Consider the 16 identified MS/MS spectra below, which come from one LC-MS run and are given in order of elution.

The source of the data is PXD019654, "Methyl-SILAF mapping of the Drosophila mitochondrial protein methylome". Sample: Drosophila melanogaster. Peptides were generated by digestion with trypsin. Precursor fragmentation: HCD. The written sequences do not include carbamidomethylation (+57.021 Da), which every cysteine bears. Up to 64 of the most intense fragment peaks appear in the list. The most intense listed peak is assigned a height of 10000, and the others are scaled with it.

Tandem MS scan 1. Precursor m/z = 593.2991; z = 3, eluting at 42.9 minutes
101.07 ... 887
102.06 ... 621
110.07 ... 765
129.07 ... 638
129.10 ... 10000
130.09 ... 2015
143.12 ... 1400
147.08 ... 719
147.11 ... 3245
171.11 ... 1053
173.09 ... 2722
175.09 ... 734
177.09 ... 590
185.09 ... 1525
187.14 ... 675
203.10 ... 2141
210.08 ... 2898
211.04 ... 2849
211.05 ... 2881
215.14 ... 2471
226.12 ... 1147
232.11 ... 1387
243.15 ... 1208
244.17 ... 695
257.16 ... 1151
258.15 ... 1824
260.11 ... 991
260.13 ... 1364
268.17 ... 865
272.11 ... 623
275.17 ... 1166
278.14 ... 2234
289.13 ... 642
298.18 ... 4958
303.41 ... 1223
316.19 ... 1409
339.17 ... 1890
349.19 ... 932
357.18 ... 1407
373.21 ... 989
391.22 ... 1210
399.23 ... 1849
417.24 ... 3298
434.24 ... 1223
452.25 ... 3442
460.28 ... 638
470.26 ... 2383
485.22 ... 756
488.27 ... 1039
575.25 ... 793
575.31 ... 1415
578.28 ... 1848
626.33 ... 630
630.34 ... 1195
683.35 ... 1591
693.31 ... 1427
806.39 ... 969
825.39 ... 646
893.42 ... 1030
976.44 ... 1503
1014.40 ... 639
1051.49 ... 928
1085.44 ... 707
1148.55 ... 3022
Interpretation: KCVNKPGTSLDSSEQK
Confidence: 99%
Chemical formula: C72H124N22O28S
Explained peaks:
ion	m/z
Imm-Q	101.07
Imm-E	102.06
y1-18	129.10
y1-17	130.09
y1	147.11
y2-18	257.16
y2-17	258.15
b2-17	272.11
y2	275.17
b2	289.13
b4-17	485.22
y5	578.28
b5	630.34
y6	693.31
y7	806.39
y15(2+)	825.39
y8	893.42
y10	1051.49
y11	1148.55

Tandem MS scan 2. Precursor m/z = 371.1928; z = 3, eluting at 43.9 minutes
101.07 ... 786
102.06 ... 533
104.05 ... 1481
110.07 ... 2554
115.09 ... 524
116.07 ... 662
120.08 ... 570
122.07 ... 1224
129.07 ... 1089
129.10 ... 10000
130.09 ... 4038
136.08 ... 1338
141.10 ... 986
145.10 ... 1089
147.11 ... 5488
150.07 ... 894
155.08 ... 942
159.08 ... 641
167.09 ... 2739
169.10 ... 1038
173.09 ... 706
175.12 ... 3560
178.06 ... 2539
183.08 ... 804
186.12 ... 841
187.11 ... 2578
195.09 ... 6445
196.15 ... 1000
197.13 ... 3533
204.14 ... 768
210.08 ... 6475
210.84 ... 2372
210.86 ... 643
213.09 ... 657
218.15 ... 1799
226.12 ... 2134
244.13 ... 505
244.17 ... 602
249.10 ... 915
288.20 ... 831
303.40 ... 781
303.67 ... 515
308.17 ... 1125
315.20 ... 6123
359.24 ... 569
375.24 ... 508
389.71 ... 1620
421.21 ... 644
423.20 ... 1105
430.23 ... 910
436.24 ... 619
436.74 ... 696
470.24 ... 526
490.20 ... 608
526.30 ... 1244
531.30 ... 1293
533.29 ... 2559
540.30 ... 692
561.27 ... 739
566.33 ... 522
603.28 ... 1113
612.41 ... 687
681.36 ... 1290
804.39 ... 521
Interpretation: GHLDKMDPAK
Confidence: 99%
Chemical formula: C47H78N14O15S
Explained peaks:
ion	m/z
Imm-M	104.05
Imm-H	110.07
y1-18	129.10
y1-17	130.09
y1	147.11
a2	167.09
b2	195.09
y2	218.15
b3	308.17
y3	315.20
b4	423.20
y4	430.23
internal DKMD	490.20
b5-18	533.29
y5	561.27
y7	804.39

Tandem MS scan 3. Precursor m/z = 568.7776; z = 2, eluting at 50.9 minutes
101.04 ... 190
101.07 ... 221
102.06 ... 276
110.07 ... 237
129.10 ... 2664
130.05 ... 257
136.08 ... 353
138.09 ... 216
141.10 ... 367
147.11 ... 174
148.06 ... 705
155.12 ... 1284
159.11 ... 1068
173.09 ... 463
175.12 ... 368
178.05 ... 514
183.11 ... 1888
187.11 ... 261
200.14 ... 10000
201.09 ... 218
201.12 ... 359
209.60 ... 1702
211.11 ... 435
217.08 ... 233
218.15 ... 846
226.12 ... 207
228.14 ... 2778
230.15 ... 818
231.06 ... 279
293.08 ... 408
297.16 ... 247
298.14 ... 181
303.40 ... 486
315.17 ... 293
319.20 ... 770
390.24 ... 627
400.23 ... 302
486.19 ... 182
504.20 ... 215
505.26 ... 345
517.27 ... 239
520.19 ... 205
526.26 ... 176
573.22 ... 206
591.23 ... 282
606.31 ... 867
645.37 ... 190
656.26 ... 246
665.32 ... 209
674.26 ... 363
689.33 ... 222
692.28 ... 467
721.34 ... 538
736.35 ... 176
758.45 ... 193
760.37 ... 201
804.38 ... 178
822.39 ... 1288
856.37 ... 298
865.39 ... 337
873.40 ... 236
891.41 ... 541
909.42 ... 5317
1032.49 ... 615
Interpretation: NLSTDTDATKA
Confidence: 99%
Chemical formula: C45H77N13O21
Explained peaks:
ion	m/z
internal AT	173.09
a2	200.14
y2-17	201.12
b2-17	211.11
internal TD	217.08
y2	218.15
b2	228.14
internal TK	230.15
b3-18	297.16
b3-17	298.14
b3	315.17
y3	319.20
y4	390.24
y5	505.26
y6	606.31
y7	721.34
y8-18	804.38
y8	822.39
y9-18	891.41
y9	909.42

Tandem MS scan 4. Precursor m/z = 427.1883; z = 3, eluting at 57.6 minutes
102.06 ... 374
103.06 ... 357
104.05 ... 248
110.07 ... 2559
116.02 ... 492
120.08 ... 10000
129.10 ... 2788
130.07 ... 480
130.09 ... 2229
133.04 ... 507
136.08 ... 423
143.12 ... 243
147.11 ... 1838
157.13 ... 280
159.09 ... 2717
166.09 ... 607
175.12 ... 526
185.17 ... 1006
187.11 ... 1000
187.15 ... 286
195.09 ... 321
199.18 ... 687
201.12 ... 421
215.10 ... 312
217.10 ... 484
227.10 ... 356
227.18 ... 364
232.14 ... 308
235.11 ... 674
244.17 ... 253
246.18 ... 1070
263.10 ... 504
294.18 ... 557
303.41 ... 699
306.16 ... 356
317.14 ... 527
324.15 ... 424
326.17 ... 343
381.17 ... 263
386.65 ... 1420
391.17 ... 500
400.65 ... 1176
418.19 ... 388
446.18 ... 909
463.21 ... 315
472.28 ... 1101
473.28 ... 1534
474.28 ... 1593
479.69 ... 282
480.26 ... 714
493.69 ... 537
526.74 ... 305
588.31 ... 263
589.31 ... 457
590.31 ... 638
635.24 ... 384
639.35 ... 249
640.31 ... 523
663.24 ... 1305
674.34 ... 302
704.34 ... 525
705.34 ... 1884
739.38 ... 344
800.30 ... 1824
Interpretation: RCECGHWFK
Confidence: 99%
Chemical formula: C55H78N18O14S2
Explained peaks:
ion	m/z
Imm-E	102.06
Imm-H	110.07
Imm-F	120.08
y1-18	129.10
y1-17	130.09
Imm-C(cam)	133.04
y1	147.11
Imm-W	159.09
internal GH	195.09
y2	294.18
b2	317.14
internal HW	324.15
internal GHW	381.17
b6(2+)	400.65
a3	418.19
b3	446.18
y3	480.26
b7(2+)	493.69
a5	635.24
b5	663.24
y5	674.34
b6	800.30

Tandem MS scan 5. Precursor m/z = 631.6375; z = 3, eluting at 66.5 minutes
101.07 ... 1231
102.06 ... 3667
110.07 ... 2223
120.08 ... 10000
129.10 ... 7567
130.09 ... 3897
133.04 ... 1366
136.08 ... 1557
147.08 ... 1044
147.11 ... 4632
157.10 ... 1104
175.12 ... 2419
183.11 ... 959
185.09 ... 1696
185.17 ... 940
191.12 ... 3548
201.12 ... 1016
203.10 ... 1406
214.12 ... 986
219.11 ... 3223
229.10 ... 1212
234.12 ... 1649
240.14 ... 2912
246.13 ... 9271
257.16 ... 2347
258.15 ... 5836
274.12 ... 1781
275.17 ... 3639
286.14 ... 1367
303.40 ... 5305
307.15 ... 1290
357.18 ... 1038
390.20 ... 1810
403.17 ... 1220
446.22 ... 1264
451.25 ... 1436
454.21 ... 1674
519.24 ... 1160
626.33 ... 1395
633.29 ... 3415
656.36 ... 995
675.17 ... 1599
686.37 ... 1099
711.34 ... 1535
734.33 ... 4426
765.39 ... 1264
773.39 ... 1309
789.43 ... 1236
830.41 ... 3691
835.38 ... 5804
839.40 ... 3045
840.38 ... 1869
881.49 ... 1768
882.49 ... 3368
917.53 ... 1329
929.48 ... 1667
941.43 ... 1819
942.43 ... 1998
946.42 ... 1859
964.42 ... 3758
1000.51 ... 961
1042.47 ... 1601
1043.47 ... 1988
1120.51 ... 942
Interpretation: CIEKLEGVETTNEDQK
Confidence: 99%
Chemical formula: C77H129N21O32S
Explained peaks:
ion	m/z
Imm-Q	101.07
Imm-E	102.06
y1-18	129.10
y1-17	130.09
a1	133.04
y1	147.11
internal GV	157.10
internal TT-18	185.09
internal TT	203.10
a2	246.13
y2-18	257.16
y2-17	258.15
b2	274.12
y2	275.17
internal EGV	286.14
y3	390.20
b3	403.17
y4	519.24
b5-18	626.33
y5	633.29
y6	734.33
b6	773.39
b7	830.41
y7	835.38
b8	929.48
y8-18	946.42
y8	964.42
y10	1120.51

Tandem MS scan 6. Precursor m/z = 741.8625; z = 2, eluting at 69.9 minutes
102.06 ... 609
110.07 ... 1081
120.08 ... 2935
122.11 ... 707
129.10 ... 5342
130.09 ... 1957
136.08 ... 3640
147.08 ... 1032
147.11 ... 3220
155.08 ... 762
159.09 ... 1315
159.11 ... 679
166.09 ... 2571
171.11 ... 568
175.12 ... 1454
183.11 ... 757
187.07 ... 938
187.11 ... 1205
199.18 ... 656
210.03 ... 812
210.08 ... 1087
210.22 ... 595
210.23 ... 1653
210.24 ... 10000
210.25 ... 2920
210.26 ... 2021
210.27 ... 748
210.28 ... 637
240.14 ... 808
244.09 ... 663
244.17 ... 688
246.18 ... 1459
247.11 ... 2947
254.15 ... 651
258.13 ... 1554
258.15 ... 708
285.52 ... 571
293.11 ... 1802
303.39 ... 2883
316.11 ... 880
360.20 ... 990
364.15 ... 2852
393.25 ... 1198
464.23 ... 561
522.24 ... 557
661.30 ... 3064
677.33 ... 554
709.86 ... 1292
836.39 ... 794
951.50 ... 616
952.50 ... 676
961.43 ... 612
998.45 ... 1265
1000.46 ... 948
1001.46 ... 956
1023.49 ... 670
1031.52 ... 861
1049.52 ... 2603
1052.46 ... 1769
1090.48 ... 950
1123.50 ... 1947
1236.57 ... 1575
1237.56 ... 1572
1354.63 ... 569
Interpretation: KGM[+15.9949]TPEEATEFVK
Confidence: 99%
Chemical formula: C64H103N15O23S
Explained peaks:
ion	m/z
Imm-E	102.06
Imm-F	120.08
y1-18	129.10
y1-17	130.09
y1	147.11
y2	246.18
y3	393.25
parent-64(2+)	709.86
b9	961.43
y9-18	1031.52
y9	1049.52
b10	1090.48
b11	1237.56
y12	1354.63

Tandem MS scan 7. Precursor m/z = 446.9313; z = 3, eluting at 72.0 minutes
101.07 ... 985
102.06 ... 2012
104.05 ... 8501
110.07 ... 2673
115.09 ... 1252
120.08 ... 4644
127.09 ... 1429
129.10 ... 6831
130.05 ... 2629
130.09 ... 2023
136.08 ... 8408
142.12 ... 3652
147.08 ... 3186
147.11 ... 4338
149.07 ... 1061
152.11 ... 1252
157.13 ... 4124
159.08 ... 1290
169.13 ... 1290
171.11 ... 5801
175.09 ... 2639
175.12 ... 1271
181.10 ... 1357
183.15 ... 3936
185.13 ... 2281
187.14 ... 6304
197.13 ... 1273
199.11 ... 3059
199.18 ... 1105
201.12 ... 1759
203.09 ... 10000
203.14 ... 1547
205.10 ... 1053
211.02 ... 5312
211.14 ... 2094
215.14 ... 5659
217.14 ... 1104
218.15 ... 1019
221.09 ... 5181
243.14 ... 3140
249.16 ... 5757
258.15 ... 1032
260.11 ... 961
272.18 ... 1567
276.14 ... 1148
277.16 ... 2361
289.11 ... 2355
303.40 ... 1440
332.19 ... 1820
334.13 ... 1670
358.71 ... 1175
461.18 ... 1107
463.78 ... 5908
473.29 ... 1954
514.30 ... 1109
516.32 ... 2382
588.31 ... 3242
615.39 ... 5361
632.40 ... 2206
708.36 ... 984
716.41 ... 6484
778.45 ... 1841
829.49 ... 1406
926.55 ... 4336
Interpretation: LTPTPIKDIQGR
Confidence: 99%
Chemical formula: C59H103N17O18
Explained peaks:
ion	m/z
Imm-Q	101.07
y1	175.12
a2	187.14
b2-18	197.13
b2	215.14
y6(2+)	358.71
y8(2+)	463.78
y4	473.29
y9(2+)	514.30
y5	588.31
y6	716.41
y7	829.49
y8	926.55

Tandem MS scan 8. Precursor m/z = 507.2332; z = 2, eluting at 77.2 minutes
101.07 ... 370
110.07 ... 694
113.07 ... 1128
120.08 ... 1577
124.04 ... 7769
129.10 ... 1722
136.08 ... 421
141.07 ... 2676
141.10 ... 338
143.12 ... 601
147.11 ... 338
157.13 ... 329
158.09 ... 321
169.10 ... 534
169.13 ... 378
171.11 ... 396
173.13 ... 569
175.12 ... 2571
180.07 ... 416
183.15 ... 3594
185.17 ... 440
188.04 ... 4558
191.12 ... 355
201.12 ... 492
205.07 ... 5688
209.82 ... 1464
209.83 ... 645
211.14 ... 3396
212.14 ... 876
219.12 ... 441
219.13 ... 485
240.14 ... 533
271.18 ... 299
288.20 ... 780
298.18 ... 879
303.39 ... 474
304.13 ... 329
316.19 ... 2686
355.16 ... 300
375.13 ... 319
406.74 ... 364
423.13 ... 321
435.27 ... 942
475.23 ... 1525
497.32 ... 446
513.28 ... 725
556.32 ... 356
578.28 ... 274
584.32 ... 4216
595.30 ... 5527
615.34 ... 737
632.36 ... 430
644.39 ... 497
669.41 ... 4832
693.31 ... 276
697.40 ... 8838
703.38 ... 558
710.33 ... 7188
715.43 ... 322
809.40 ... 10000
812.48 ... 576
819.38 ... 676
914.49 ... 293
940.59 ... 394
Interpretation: GM[+15.9949]VDCFIR
Confidence: 99%
Chemical formula: C42H68N12O13S2
Explained peaks:
ion	m/z
Imm-F	120.08
b2-64	141.07
y1-17	158.09
y1	175.12
b2	205.07
b3-64	240.14
y2-17	271.18
y2	288.20
b3	304.13
b4-64	355.16
internal VDC	375.13
internal DCF	423.13
y3	435.27
parent-64(2+)	475.23
y4-17	578.28
y4	595.30
y5-17	693.31
y5	710.33
y6	809.40

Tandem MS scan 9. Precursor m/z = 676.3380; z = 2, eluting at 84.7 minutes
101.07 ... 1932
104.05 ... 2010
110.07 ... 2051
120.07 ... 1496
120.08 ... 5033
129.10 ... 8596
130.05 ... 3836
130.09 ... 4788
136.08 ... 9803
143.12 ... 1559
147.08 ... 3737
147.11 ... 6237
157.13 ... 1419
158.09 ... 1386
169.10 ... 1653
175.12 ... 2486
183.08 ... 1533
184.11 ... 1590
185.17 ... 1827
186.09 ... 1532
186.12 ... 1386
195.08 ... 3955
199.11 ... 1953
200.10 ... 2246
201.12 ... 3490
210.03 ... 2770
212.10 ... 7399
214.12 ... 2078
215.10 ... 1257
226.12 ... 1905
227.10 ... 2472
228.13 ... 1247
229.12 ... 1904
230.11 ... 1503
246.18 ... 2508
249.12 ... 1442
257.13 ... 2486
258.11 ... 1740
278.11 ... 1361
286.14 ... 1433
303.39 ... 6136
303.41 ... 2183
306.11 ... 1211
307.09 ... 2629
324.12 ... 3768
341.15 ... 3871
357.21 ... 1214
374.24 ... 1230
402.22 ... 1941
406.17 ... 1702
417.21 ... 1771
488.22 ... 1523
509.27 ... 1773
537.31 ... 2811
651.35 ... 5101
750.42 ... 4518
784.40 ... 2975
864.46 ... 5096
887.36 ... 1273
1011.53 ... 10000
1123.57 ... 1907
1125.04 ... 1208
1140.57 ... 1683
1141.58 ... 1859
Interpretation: NPEFNVNYQVK
Confidence: 99%
Chemical formula: C61H90N16O19
Explained peaks:
ion	m/z
Imm-Q	101.07
Imm-F	120.08
y1-18	129.10
y1-17	130.09
Imm-Y	136.08
y1	147.11
a2	184.11
internal NV-28	186.12
b2-17	195.08
internal PE-28	199.11
b2	212.10
internal NV	214.12
internal PE	227.10
internal QV	228.13
y2	246.18
internal NY	278.11
b3-17	324.12
b3	341.15
y3-17	357.21
y3	374.24
internal NYQ	406.17
b4	488.22
y4	537.31
y5	651.35
y6	750.42
y7	864.46
y8	1011.53
y9	1140.57
y9 M+1	1141.58

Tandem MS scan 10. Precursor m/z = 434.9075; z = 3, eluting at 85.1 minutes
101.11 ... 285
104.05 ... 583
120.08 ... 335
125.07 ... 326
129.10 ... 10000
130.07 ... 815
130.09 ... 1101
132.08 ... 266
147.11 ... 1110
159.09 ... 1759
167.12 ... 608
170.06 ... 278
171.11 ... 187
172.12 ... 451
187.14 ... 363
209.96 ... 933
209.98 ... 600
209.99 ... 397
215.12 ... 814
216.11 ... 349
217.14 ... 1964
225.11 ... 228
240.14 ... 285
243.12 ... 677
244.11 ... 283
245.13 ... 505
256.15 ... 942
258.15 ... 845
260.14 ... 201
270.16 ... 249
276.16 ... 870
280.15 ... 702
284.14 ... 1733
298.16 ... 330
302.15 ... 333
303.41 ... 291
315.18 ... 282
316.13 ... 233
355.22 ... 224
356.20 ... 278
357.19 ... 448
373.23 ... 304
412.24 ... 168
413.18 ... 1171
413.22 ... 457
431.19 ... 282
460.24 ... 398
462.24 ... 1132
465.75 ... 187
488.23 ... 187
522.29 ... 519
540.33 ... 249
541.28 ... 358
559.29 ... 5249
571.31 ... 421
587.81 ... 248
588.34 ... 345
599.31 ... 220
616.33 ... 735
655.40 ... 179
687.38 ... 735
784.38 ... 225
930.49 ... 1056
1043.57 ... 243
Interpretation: KMLGWKPWEK
Confidence: 99%
Chemical formula: C63H95N15O13S
Explained peaks:
ion	m/z
a1	101.11
Imm-M	104.05
y1-18	129.10
y1-17	130.09
y1	147.11
Imm-W	159.09
internal LG	171.11
internal GW-28	216.11
internal ML-28	217.14
b2-17	243.12
internal GW	244.11
internal ML	245.13
internal PW-28	256.15
y2-18	258.15
b2	260.14
y2	276.16
y4(2+)	280.15
internal PW	284.14
internal MLG	302.15
internal WK	315.18
internal WE	316.13
b3-18	355.22
b3-17	356.20
internal LGW	357.19
b3	373.23
b4-18	412.24
internal PWE	413.18
b4-17	413.22
y3	462.24
y7(2+)	465.75
internal MLGW	488.23
y8(2+)	522.29
y4-18	541.28
y4	559.29
y9(2+)	587.81
a5	588.34
b5-17	599.31
b5	616.33
y5	687.38
y7	930.49
y8	1043.57

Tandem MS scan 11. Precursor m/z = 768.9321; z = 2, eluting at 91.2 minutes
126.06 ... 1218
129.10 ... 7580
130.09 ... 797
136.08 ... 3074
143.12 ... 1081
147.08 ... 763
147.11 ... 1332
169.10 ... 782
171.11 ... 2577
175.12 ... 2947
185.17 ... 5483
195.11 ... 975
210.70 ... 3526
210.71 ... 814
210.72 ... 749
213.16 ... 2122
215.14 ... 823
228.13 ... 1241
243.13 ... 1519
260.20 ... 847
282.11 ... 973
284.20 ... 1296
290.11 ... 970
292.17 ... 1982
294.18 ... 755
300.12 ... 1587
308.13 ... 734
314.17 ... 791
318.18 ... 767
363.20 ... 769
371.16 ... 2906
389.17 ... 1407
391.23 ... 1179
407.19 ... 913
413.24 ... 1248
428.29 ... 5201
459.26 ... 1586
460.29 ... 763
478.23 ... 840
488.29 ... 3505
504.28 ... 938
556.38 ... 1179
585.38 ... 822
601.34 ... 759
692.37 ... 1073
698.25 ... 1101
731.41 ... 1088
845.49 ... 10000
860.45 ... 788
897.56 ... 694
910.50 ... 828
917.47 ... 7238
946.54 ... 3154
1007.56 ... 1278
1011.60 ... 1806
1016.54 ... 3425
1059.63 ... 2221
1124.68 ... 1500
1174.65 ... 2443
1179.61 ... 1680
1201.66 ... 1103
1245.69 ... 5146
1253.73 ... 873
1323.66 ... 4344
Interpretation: YKADLTPYPTIVR
Confidence: 90%
Chemical formula: C72H113N17O20
Explained peaks:
ion	m/z
Imm-Y	136.08
y1	175.12
b2	292.17
b3	363.20
b4	478.23
y5	585.38
b6	692.37
y6-17	731.41
y7	845.49
y8	946.54
y9	1059.63
y10	1174.65
y11	1245.69
Probably co-isolated: VIGSYVGENTELVR (2+, m/z 768.41): b2 213.16, y7 860.45, y8 917.47, y9 1016.54, y10 1179.61, y12 1323.66

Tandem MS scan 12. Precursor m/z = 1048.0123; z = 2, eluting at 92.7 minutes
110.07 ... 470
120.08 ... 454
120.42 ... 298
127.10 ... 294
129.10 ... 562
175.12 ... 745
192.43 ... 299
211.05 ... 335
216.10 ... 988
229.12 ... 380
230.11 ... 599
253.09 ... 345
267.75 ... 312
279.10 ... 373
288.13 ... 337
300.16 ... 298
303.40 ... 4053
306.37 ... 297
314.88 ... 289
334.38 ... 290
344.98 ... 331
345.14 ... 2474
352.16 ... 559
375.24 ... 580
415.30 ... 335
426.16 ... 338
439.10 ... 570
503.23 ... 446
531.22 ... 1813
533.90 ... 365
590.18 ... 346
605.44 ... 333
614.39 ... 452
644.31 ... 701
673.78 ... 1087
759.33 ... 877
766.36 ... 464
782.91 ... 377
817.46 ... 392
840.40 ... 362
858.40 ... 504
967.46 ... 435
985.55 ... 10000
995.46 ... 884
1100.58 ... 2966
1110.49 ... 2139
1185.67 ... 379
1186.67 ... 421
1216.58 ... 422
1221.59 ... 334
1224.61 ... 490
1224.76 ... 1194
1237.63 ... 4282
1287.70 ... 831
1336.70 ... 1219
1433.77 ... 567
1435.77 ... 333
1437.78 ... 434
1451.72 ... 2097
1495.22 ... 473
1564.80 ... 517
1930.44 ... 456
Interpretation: TNEWIDVHDPATNQVVTR
Confidence: 90%
Chemical formula: C90H139N27O31
Explained peaks:
ion	m/z
Imm-H	110.07
y1	175.12
b2	216.10
internal ID	229.12
internal HD	253.09
b3	345.14
internal DVH	352.16
y3	375.24
a4	503.23
b4	531.22
b5	644.31
b6	759.33
y14(2+)	782.91
y7	817.46
b7-18	840.40
b7	858.40
a8	967.46
y9	985.55
b8	995.46
y10	1100.58
b9	1110.49
y11	1237.63
y12	1336.70
y13	1451.72
y14	1564.80

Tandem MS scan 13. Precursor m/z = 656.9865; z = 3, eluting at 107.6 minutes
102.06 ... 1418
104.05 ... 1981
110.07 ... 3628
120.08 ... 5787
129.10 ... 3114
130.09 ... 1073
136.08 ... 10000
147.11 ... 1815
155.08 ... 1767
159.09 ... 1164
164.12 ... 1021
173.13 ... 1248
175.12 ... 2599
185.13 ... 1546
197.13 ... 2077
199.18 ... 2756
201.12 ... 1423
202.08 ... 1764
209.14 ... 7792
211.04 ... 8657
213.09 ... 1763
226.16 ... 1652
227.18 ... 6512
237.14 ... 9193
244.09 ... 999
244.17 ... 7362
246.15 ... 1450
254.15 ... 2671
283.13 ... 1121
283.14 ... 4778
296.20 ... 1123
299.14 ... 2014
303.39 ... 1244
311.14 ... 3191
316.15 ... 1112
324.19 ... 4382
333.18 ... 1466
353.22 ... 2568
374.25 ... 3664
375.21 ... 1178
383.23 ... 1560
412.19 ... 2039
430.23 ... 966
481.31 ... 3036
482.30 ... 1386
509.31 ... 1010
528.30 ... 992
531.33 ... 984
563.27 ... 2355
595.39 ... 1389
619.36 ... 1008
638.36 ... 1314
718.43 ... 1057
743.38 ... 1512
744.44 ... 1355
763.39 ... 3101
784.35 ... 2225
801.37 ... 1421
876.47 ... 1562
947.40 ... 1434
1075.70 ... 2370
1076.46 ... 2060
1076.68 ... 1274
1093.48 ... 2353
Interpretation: QAIRDCGYEISLGMMPK
Confidence: 90%
Chemical formula: C83H137N23O26S3
Explained peaks:
ion	m/z
Imm-E	102.06
Imm-M	104.05
y1-18	129.10
y1-17	130.09
Imm-Y	136.08
y1	147.11
y2-18	226.16
y2	244.17
y3	375.21
y8-17(2+)	430.23
y5	563.27
y7	763.39
b7-17	784.35
b7	801.37
y8	876.47
b8-17	947.40
b9-17	1076.46
b9	1093.48

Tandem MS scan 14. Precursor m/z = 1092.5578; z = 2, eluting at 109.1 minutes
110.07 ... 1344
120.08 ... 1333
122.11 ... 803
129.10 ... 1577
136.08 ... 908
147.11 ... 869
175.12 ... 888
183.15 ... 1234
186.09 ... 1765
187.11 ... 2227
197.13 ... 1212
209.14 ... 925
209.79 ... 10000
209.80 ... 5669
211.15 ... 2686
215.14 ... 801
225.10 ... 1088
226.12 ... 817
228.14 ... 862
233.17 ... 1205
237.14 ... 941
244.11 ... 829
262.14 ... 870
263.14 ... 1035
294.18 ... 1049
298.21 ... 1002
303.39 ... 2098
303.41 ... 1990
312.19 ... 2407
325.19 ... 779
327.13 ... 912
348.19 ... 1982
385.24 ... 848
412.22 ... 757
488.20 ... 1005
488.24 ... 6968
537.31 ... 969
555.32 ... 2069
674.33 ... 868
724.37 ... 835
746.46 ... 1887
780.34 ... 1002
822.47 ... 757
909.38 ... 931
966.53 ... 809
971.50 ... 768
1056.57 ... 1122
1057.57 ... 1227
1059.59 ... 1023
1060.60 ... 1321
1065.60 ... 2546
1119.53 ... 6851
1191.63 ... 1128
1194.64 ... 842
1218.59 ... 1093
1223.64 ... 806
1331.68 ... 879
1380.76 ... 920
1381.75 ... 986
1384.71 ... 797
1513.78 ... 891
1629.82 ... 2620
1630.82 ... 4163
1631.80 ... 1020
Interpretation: DKPLTPNSLVPLEYEPEDK
Confidence: 99%
Chemical formula: C98H154N22O34
Explained peaks:
ion	m/z
y1-18	129.10
Imm-Y	136.08
y1	147.11
b2-18	226.12
y2	262.14
internal PLT-18	294.18
internal PLT	312.19
internal PNSL	412.22
y4	488.24
b5-18	537.31
b5	555.32
y6	780.34
y7	909.38
b9	966.53
b10	1065.60
y9	1119.53
y10	1218.59
y11	1331.68
y14	1629.82
y14 M+1	1630.82

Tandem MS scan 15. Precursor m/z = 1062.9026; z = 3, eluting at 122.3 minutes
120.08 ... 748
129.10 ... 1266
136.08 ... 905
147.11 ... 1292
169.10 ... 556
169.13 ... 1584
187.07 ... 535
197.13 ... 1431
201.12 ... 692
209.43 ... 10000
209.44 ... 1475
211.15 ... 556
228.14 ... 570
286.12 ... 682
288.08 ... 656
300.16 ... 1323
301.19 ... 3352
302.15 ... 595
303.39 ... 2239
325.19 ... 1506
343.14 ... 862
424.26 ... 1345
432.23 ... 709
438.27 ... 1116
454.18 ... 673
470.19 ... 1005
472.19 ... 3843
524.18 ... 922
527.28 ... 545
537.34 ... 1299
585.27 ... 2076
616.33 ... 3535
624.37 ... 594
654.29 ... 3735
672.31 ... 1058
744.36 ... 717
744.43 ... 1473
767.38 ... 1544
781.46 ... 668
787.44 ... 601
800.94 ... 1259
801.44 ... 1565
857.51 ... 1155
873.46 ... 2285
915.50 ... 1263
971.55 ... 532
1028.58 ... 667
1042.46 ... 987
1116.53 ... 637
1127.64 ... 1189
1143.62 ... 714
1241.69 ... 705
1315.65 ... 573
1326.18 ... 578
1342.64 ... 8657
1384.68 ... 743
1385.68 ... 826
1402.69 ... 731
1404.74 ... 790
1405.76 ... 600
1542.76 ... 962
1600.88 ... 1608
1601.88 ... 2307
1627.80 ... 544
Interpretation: VPLNISYQLDGDSLAPVYNGNVIKPTEAAK
Confidence: 98%
Chemical formula: C143H228N36O46
Explained peaks:
ion	m/z
y1-18	129.10
Imm-Y	136.08
y1	147.11
a2	169.13
b2	197.13
y2-17	201.12
internal DGD	288.08
y6-17(2+)	300.16
internal PLN	325.19
b4	424.26
internal PLNI	438.27
b5	537.34
y6	616.33
b6	624.37
y7	744.43
b7	787.44
y15(2+)	800.94
y15(2+) M+1	801.44
y8	857.51
b8	915.50
b9	1028.58
y11	1127.64
b10	1143.62
y12	1241.69
b12	1315.65
b13-18	1384.68
b13-18 M+1	1385.68
b13	1402.69
y15	1600.88
y15 M+1	1601.88

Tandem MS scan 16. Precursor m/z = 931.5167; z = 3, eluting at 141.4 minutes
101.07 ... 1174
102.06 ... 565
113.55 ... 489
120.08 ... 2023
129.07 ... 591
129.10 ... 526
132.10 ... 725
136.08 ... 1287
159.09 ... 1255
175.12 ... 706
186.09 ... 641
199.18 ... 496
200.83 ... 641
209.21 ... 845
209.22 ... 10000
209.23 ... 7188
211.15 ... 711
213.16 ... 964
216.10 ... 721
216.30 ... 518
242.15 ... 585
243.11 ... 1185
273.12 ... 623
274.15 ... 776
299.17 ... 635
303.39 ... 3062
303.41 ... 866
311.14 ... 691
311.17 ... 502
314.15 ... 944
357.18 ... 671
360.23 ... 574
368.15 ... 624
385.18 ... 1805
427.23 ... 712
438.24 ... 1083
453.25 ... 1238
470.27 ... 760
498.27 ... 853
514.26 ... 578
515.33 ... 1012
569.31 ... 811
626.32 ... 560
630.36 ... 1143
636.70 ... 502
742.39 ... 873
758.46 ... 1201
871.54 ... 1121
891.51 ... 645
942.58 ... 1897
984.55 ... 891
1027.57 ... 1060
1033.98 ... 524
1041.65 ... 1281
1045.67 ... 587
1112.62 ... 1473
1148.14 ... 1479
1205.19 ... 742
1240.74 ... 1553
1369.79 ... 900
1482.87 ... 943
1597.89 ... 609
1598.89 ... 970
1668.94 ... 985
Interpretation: AAGGQIAGISGQLADLEAQVALKDLLNR
Confidence: 99%
Chemical formula: C120H206N36O40
Explained peaks:
ion	m/z
Imm-Q	101.07
Imm-E	102.06
y1	175.12
internal AGG	186.09
internal IAG	242.15
internal GGQ	243.11
internal SGQ	273.12
internal GQI	299.17
internal AGGQ	314.15
b5-17	368.15
b5	385.18
a6	470.27
b6	498.27
y4	515.33
b7	569.31
b8	626.32
y5	630.36
y6	758.46
y7	871.54
y16(2+)	891.51
y8	942.58
y19(2+)	1027.57
y9	1041.65
y21(2+)	1112.62
y22(2+)	1148.14
y11	1240.74
y12	1369.79
y13	1482.87
y14	1597.89
y14 M+1	1598.89
y15	1668.94